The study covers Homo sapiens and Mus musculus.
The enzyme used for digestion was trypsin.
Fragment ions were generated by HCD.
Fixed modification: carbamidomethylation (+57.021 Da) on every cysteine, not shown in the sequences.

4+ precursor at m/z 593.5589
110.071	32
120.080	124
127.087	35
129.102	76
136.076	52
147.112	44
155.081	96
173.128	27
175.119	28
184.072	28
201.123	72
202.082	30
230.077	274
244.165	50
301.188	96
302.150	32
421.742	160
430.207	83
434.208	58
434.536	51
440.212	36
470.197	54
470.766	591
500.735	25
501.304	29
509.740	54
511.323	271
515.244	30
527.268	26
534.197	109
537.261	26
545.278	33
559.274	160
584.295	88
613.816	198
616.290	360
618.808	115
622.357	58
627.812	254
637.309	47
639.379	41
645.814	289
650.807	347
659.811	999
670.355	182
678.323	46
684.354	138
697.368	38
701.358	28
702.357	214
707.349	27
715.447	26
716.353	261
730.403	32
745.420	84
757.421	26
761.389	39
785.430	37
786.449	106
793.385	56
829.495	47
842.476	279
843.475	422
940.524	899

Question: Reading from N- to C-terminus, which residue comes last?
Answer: That is lysine (K).

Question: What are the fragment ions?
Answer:
147.11  y1
244.17  y2
301.19  y3
511.32  y5
639.38  y6
786.45  y7
843.48  y8
940.52  y9
470.77  y9++
534.20  b4
509.74  b8++
559.27  b9++
616.29  b10++
659.81  b11++
440.21  b11+++
716.35  b12++
793.39  b14++
129.10  y1-H2O
622.36  y6-NH3
470.20  b4-CH4SO
500.74  b8-H2O++
650.81  b11-H2O++
707.35  b12-H2O++
127.09  int PG-CO
155.08  int PG
173.13  int VT-CO
184.07  int NS-H2O
201.12  int VT
202.08  int NS
302.15  int PGF
430.21  int PGFQ
120.08  immonium F

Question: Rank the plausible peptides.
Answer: RM[Oxidation]DDQRVTVNSLPGFQPIGPK
Certainty: high, 99%
Other possibilities: nothing close

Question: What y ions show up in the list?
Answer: y1, y2, y3, y5, y6, y7, y8 and y9.